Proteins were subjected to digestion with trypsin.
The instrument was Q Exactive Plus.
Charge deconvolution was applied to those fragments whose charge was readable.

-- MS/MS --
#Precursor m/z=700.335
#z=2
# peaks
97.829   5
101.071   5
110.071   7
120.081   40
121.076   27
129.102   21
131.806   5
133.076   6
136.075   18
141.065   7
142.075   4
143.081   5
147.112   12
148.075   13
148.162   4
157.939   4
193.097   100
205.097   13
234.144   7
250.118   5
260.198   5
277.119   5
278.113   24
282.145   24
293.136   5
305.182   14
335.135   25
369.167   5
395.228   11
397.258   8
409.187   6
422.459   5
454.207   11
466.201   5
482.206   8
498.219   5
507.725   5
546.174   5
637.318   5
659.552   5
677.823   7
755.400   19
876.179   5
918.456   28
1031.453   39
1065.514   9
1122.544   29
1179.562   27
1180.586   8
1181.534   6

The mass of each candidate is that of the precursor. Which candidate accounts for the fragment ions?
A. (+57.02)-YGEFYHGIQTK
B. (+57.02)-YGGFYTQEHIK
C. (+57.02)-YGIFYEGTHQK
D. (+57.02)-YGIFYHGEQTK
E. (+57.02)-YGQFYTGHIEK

B.

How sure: probable
Fragment ions: 193.097 a1 | 120.081 Imm-F | 1122.544 y9 | 918.456 y7 | 1179.562 y10 | 335.135 b3 | 278.113 b2 | 129.102 y1-H2O | 755.400 y6 | 136.075 Imm-Y | 205.097 int. GF | 147.112 y1 | 454.207 a4 | 397.258 y3 | 482.206 b4 | 110.071 Imm-H | 260.198 y2 | 250.118 a2 | 637.318 y5-NH3 | 101.071 Imm-Q